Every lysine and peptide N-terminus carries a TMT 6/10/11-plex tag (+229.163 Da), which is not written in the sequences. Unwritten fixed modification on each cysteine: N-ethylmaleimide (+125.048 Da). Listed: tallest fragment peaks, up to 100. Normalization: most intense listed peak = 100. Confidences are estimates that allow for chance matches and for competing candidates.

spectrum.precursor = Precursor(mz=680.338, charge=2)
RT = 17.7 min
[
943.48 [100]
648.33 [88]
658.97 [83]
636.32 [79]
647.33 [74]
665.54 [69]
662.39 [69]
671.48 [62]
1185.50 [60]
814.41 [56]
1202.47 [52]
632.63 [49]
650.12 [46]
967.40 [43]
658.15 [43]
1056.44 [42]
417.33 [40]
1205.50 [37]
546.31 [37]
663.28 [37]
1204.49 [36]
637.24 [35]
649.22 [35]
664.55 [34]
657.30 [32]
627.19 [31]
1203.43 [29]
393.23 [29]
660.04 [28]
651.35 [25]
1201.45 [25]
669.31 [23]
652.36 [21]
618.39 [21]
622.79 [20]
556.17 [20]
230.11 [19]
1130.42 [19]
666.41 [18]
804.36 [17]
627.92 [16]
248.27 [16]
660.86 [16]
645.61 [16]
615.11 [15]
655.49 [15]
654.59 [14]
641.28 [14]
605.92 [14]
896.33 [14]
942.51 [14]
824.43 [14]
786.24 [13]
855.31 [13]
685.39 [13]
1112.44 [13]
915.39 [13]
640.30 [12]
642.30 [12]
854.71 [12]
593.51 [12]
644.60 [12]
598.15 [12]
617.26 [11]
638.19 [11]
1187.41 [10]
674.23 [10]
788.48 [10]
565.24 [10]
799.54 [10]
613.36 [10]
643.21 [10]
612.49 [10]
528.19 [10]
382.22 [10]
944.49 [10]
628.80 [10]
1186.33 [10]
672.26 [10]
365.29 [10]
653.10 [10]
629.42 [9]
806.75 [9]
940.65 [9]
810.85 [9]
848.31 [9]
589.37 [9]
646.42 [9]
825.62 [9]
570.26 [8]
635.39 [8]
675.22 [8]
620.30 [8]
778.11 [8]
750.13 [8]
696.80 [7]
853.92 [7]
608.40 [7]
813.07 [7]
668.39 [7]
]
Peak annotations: 417.33 -> y(3) +LER | 546.31 -> y(4) +E | 804.36 -> y(6) +EE | 967.40 -> y(7) +Y | 393.23 -> b(1) +Y | 556.17 -> b(2) +Y | 685.39 -> b(3) +E | 814.41 -> b(4) +E | 943.48 -> b(5) +E | 1056.44 -> b(6) +L | 1185.50 -> b(7) +E | 668.39 -> b(3)-NH3 | 365.29 -> a(1) | 657.30 -> a(3) | 528.19 -> a(2) or y(4)-H2O | 671.48 -> parent-H2O²⁺ | 944.49 -> b(5)+i | 1186.33 -> b(7)+i
Peptide call: YYEEELER (confidence 99%)
Calculated mass: 1358.6557 Da; Explained intensity: 26%; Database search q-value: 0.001; Taxon: Mus musculus; Neutral mass: 1358.661 Da; Order taken from the database: none

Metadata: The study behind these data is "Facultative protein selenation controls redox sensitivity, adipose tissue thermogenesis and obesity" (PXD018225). Organism: Mus musculus. Peptides were generated by digestion with trypsin. Which instrument and fragmentation? LTQ Orbitrap Velos and CID. Expect fragment mass errors of up to 0.5 m/z.